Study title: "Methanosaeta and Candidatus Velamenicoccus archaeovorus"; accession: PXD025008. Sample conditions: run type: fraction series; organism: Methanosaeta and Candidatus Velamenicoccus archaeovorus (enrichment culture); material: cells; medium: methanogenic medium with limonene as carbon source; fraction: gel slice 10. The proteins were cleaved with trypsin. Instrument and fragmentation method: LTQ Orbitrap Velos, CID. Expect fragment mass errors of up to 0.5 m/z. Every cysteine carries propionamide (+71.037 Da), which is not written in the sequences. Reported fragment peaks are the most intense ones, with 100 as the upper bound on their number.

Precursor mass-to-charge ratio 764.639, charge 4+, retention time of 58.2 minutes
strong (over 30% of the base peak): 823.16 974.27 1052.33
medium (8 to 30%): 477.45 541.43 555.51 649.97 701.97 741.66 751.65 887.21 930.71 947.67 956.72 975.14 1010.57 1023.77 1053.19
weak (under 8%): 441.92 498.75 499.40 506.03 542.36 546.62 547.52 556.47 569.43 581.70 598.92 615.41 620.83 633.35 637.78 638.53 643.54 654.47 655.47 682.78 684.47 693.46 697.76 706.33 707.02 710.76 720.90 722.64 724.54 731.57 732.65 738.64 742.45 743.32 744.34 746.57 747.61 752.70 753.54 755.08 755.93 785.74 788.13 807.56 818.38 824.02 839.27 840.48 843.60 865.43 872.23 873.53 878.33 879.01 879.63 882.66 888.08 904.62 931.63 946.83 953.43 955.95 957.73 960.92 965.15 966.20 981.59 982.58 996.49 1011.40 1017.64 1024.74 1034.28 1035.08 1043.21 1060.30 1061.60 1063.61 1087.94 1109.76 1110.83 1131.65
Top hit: KIDALINNAGVSSQYPFHEQPLEDIEK
Estimated probability: 0.99
Not ruled out: none
Elemental formula: C136H211N35O45; Intensity explained: 52%; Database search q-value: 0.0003; Observed mass: 3054.527 Da; Stretches of unproven order: K1-L5, P16-Q20, P21-K27
Matched peaks: 477.45 -> b9^2; 541.43 -> b5; 542.36 -> b5+i; 555.51 -> b11^2; 649.97 -> y16^3; 654.47 -> b6; 655.47 -> b6+i; 701.97 -> y18^3; 741.66 -> y12^2; 751.65 -> b7-NH3; 823.16 -> y13^2; 843.60 -> y7; 882.66 -> b8; 887.21 -> y14^2; 930.71 -> y15^2; 974.27 -> y16^2; 1010.57 -> b10; 1011.40 -> b10+i; 1023.77 -> y17^2; 1052.33 -> y18^2; 1109.76 -> b11; 1110.83 -> b11+i